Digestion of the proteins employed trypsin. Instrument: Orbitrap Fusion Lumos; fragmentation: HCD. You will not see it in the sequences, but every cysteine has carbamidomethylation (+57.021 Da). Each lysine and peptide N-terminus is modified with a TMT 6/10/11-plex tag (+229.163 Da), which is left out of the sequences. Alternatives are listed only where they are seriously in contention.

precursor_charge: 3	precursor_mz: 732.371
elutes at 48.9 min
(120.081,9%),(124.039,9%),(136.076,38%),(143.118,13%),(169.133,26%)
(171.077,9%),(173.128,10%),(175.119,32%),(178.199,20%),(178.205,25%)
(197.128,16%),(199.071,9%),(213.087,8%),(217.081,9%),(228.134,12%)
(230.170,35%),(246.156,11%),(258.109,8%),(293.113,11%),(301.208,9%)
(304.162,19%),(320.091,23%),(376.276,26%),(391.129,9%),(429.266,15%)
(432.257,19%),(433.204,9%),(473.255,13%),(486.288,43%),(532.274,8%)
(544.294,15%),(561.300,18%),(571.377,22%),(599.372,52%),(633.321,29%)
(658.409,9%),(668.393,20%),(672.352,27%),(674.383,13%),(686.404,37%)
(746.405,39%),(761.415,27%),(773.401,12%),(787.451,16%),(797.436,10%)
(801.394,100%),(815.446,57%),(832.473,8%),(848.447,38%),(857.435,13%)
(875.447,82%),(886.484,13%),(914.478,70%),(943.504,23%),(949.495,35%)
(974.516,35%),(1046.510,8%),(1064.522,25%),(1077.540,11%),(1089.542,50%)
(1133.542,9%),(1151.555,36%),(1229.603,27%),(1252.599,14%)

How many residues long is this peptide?
It contains 19 residues.

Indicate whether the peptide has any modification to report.
Negative.

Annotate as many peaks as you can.
175.119 is y1; 230.170 is intact tag; 246.156 is y2; 301.208 is b1; 429.266 is b2; 432.257 is y4; 486.288 is b3; 561.300 is y5; 571.377 is a4; 599.372 is b4; 658.409 is a5; 668.393 is b5-H2O; 674.383 is y6; 686.404 is b5; 761.415 is y7; 787.451 is a6; 797.436 is b6-H2O; 815.446 is b6; 848.447 is y8; 943.504 is b7; 949.495 is y9; 1046.510 is y10-H2O; 1064.522 is y10; 1133.542 is y11-H2O; 1151.555 is y11; 1252.599 is y12

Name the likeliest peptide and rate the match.
  AQGLSEQTSDTSSLESVAR - very strong

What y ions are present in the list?
y1, y2, y4, y5, y6, y7, y8, y9, y10, y11 and y12.

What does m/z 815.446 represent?
m/z 815.446 is assigned as b6, that is, the first 6 residues (AQGLSE), charge 1+.

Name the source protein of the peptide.
Transcriptional repressor NF-X1 (Nfx1, B1AY10), residues 118 to 136.